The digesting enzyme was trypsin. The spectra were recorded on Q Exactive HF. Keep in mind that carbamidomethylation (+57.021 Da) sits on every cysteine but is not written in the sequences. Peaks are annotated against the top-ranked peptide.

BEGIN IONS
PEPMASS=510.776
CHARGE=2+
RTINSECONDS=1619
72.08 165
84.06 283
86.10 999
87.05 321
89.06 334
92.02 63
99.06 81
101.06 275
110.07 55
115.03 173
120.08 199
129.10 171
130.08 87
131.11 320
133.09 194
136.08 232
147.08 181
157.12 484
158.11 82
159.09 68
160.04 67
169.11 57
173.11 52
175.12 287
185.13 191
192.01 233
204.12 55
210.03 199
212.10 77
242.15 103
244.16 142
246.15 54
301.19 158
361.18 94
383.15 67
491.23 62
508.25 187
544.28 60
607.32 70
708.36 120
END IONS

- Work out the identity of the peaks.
  72.08 Imm-V, 86.10 Imm-L/I, 120.08 Imm-F, 175.12 y1, 185.13 b2, 361.18 y3, 491.23 y4-NH3, 508.25 y4, 607.32 y5, 708.36 y6

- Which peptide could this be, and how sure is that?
  ALQTVFGER - 0.99